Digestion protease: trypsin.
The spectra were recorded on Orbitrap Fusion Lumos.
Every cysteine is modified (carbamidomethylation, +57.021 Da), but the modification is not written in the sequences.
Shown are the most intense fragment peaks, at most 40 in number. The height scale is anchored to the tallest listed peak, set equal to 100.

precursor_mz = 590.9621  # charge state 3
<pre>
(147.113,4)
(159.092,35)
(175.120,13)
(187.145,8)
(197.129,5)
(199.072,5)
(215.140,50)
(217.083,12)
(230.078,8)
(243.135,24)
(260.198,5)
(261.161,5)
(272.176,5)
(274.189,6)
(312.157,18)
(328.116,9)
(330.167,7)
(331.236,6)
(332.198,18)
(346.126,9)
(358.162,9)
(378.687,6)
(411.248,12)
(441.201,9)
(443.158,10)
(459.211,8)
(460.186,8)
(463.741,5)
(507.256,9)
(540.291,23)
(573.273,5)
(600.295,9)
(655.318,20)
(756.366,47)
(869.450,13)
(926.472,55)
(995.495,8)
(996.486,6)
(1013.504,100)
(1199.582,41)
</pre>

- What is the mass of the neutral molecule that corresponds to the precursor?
  In daltons, 1769.864, from (m/z − 1.00728) × 3.

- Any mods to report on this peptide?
  No.

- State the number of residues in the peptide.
  Peptide length = 15 residues.

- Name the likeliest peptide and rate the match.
  LEDTLWSGLTDEHVR
P(correct): 99%

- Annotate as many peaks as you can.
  [(175.120, "y1"), (274.189, "y2"), (411.248, "y3"), (540.291, "y4"), (655.318, "y5"), (756.366, "y6"), (378.687, "y6²⁺"), (869.450, "y7"), (926.472, "y8"), (463.741, "y8²⁺"), (1013.504, "y9"), (507.256, "y9²⁺"), (1199.582, "y10"), (600.295, "y10²⁺"), (243.135, "b2"), (358.162, "b3"), (459.211, "b4"), (995.495, "y9-H2O"), (996.486, "y9-NH3"), (441.201, "b4-H2O"), (215.140, "a2"), (330.167, "a3"), (199.072, "int DT-H2O"), (217.083, "int DT"), (328.116, "int EDT-H2O"), (346.126, "int EDT"), (159.092, "imm(W)")]

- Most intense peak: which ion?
  m/z 1013.504 is due to y9, that is, the last 9 residues (SGLTDEHVR), charge 1+.